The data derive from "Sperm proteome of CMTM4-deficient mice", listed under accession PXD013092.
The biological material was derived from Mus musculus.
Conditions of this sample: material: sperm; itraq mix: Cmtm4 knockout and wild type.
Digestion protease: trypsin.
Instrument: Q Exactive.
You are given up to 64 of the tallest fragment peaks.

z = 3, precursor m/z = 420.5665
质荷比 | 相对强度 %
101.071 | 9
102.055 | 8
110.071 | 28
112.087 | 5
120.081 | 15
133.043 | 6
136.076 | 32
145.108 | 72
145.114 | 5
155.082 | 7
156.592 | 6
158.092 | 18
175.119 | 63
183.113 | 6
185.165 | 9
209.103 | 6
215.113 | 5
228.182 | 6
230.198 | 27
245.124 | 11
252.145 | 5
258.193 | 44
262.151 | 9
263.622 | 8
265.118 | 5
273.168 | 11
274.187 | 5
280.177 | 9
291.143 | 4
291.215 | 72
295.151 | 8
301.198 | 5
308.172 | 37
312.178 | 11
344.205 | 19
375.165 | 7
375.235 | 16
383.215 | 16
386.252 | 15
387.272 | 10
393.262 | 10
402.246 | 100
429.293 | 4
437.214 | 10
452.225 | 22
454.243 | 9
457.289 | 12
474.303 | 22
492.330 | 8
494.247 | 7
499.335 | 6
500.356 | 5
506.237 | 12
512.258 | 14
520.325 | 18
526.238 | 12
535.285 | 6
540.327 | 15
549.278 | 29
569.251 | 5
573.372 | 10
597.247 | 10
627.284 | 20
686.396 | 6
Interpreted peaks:
y1 +R	175.12
y2 +H	312.18
y2++	156.59
y3 +A	383.22
y4 +E	512.26
y5 +D	627.28
b1 +(+144.10)-Y	308.17
b3 +LV	520.33
y1-NH3	158.09
y2-NH3	295.15
y4-H2O	494.25
a1	280.18
a2	393.26
a3	492.33
immonium E	102.06
immonium H	110.07
immonium R-NH3	112.09
immonium Y	136.08
intact tag	145.11
Peptide: (+144.10)-YLVIDEAHR
Confidence: 99%
Lower-ranked matches: none
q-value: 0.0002; Residues the ladder does not order: L2-V3